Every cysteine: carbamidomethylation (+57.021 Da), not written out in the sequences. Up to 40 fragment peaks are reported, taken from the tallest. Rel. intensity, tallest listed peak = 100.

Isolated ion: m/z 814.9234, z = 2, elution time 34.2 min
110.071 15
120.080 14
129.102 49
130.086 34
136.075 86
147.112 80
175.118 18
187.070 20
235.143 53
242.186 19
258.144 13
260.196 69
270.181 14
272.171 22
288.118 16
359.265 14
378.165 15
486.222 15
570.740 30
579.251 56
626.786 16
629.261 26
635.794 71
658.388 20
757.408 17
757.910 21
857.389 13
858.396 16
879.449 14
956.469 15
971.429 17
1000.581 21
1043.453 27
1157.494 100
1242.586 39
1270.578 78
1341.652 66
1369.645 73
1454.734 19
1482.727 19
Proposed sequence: DANGDRPGPYNLVIK, 0.99
Calculated monoisotopic mass: 1627.8318 Da
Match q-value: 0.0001
Source protein: ATP synthase subunit a (atpB, A0A2D3L3Z4)
Location: 88-102
Residues whose order the peaks leave open: N3-R6, P7-Y10
Explained peaks: 1157.494 [b11] | 136.075 [imm(Y)] | 147.112 [y1] | 1270.578 [b12] | 1369.645 [b13] | 635.794 [b12(2+)] | 260.196 [y2] | 1341.652 [a13] | 579.251 [b11(2+)] | 129.102 [y1-H2O] | 1242.586 [a12] | 130.086 [y1-NH3] | 570.740 [b11-NH3(2+)] | 1043.453 [b10] | 629.261 [b6] | 757.910 [y14(2+)+i] | 1000.581 [y9] | 187.070 [b2] | 242.186 [y2-H2O] | 1454.734 [a14] | 1482.727 [b14] | 757.408 [y14(2+)] | 626.786 [b12-H2O(2+)] | 359.265 [y3]

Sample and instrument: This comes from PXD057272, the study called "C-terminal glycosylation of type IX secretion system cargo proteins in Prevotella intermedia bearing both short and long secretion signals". Taxon: Prevotella intermedia ATCC 25611 = DSM 20706. The sample: strain: ATCC 25611; medium: brain-heart infusion and tryptic soy broth with hemin, vitamin K and cysteine; time: 24 h growth. Peptides were generated by digestion with trypsin. Measured on Orbitrap Fusion Lumos.